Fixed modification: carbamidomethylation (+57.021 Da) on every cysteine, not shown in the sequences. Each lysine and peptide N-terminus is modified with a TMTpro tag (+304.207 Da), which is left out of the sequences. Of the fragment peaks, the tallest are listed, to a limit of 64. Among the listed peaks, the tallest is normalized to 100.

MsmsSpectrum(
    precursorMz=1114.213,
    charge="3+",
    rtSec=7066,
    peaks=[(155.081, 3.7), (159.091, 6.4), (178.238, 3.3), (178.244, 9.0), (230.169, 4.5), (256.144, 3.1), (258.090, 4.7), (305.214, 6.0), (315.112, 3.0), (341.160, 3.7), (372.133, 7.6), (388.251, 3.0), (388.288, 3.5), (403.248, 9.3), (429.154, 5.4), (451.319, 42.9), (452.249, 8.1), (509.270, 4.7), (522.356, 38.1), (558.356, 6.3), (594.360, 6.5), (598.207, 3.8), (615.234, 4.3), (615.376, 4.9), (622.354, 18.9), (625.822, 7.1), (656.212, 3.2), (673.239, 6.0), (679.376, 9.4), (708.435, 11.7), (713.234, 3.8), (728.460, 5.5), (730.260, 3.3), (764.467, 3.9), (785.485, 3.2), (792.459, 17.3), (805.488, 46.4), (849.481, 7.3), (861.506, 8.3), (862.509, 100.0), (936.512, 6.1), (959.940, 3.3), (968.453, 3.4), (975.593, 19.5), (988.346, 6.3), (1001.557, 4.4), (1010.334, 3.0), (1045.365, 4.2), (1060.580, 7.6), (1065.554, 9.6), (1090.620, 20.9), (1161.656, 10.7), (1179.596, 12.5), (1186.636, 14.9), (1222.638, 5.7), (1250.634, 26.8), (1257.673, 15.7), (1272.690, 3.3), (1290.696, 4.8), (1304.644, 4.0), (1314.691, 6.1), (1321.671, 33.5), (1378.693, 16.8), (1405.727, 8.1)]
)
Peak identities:
- y5, 862.509
- y4, 805.488
- y1, 451.319
- y2, 522.356
- b11, 1321.671
- b10, 1250.634
- y7, 1090.620
- y6, 975.593
- b3, 622.354
- b5, 792.459
- b12, 1378.693
- b11-CH4SO, 1257.673
- b10-CH4SO, 1186.636
- b9, 1179.596
- y3, 708.435
- y8, 1161.656
- b8, 1065.554
- b4, 679.376
- y4++, 403.248
- b1, 452.249
- y10, 1405.727
- internal PCN, 372.133
- b6, 849.481
- a3, 594.360
- imm(W), 159.091
- b3-CH4SO, 558.356
- b7, 936.512
- b12-CH4SO, 1314.691
- whole tag, 305.214
- internal PCNWD, 673.239
- a10, 1222.638
- b5-CH4SO, 728.460
- internal GPCN, 429.154
- b4-CH4SO, 615.376
- y9, 1290.696
- b2, 509.270
- internal PC, 258.090
- b8-CH4SO, 1001.557
- b11-NH3, 1304.644
- a5, 764.467
- internal GPW, 341.160
- internal GP, 155.081
- y9-H2O, 1272.690
- b6-CH4SO, 785.485
- internal GPC, 315.112
Possible peptides:
1. M[Oxidation]GIGLGSENAAGPCNWDEADIGPWAK - secure, 99%
Modified residues: oxidation on M1; Calculated monoisotopic mass: 3339.6149 Da; Cleavages seen: 22 of 25; From protein: Melanoma-associated antigen D2 (MAGED2, Q9UNF1); Observed mass: 3339.617 Da; Order not shown by the fragments: P13-W16

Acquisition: The sample under study is from Homo sapiens. The digestion used trypsin. Peptides were fragmented with HCD and the spectra were recorded on Orbitrap Fusion Lumos.